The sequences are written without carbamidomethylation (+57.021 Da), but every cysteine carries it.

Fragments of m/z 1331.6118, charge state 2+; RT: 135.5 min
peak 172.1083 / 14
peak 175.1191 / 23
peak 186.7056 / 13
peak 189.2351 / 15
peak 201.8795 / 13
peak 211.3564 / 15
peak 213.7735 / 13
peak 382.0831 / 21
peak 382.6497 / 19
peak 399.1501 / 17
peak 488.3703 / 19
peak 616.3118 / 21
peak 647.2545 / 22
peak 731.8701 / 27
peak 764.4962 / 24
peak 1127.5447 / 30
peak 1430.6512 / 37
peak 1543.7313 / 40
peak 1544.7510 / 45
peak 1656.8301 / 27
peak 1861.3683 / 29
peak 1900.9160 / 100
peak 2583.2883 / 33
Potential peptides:
  AQDSNMDPFIISSEGTSFANVFER: high, 90%
Elemental formula: C115H172N30O41S
Intensity explained: 47%
Bond coverage: 7 of 23
Marked peaks: 172.1083 is a2+, 175.1191 is y1+, 647.2545 is b6+, 1127.5447 is y10+, 1430.6512 is y13+, 1543.7313 is y14+, 1656.8301 is y15+, 1900.9160 is y17+

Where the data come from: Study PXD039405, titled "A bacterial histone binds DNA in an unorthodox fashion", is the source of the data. Sample conditions: organism: Bdellovibrio bacteriovorus; material: cells; extract: whole cell extract; method: Q Exactive, HCD, 120 min gradient. The proteins were cleaved with trypsin. Fragmentation method: HCD.